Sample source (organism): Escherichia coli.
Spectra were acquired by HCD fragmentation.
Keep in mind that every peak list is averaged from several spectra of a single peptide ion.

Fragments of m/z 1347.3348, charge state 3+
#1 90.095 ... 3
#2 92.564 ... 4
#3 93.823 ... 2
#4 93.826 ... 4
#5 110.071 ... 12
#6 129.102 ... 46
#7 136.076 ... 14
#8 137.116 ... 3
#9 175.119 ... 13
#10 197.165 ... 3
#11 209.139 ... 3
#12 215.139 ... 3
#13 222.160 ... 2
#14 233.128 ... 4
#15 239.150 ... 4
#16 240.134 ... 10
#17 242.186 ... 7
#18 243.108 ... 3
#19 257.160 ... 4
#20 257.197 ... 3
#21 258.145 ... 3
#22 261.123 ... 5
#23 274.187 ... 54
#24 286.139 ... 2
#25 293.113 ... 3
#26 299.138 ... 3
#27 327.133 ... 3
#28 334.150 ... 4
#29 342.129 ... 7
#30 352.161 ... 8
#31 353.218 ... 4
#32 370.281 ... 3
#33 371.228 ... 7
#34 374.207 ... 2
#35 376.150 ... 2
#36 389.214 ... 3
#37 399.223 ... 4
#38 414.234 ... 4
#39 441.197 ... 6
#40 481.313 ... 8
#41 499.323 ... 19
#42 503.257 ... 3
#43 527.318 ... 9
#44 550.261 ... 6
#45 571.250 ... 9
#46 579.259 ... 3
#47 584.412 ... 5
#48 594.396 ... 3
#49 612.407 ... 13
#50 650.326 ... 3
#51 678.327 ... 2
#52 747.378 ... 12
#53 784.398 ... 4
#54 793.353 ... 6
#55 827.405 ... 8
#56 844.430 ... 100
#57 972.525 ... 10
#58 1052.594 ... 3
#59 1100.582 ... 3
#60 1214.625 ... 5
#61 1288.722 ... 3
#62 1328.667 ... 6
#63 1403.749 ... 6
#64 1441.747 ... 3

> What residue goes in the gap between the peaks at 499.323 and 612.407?
Measured gap 113.084 versus residue mass 113.084: a match to leucine or isoleucine (L/I).

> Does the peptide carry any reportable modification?
No.

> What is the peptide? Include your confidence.
LKKEIPDEVHVDPYLCTYYYEINNQKPPFNDVR, very high

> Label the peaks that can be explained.
imm. H	110.071
imm. Y	136.076
y(1)	175.119
internal PY-CO	233.128
internal KE-H2O	240.134
b(2)	242.186
internal NQ	243.108
y(2)-NH3	257.160
internal KK	257.197
internal KE	258.145
internal PY	261.123
y(2)	274.187
internal YE	293.113
internal YY-CO	299.138
internal YY	327.133
internal PDE	342.129
internal HVD	352.161
internal KEI-H2O	353.218
b(3)	370.281
internal KEI	371.228
internal PYL	374.207
internal DPY	376.150
y(3)	389.214
internal PDEV	441.197
b(4)-H2O	481.313
b(4)	499.323
y(4)	503.257
internal PPFND	571.250
a(5)	584.412
b(5)-H2O	594.396
b(5)	612.407
y(5)	650.326
y(6)	747.378
y(7)-NH3	827.405
y(7)	844.430
y(8)	972.525
b(9)	1052.594
y(9)	1100.582
y(10)	1214.625
b(11)	1288.722
y(11)	1328.667
b(12)	1403.749
y(12)	1441.747

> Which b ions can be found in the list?
b2, b3, b4, b5, b9, b11 and b12.